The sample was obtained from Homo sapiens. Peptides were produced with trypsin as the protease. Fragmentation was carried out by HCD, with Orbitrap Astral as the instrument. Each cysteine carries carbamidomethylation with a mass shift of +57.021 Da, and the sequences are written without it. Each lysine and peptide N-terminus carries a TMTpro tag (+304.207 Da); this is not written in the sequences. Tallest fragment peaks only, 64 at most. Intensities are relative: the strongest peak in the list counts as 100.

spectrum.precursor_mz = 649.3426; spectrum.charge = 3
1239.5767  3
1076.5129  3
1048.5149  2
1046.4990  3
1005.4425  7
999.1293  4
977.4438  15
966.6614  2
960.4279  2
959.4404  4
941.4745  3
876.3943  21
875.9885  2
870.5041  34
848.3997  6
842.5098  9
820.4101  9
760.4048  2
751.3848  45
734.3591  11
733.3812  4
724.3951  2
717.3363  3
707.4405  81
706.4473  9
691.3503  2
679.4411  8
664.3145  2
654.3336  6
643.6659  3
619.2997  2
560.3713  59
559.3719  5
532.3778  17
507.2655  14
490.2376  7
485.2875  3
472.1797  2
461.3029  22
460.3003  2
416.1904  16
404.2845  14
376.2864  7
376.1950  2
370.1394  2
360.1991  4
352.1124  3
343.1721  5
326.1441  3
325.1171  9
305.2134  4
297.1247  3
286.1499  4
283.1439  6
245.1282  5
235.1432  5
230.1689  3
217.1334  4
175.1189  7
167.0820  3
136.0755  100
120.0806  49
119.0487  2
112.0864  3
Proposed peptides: {"VGVFYVEN[-17.0265]PFFGQR": "75%"}
Peak identities: immonium R-NH3 = 112.0864; immonium F = 120.0806; immonium Y = 136.0755; y1 = 175.1189; int PF-CO = 217.1334; int PF = 245.1282; y2-NH3 = 286.1499; cleaved tag = 305.2134; y3-NH3 = 343.1721; y3 = 360.1991; y6++ = 376.1950; a1 = 376.2864; b1 = 404.2845; y7-NH3++ = 416.1904; b2 = 461.3029; y4-NH3 = 490.2376; y4 = 507.2655; a3 = 532.3778; b3 = 560.3713; p-NH3+++ = 643.6659; y5 = 654.3336; a4 = 679.4411; b4 = 707.4405; y6-NH3 = 734.3591; y6 = 751.3848; a5 = 842.5098; y7 = 848.3997; b5 = 870.5041; y8-H2O = 959.4404; y8-NH3 = 960.4279; y8 = 977.4438; y9 = 1076.5129; y10 = 1239.5767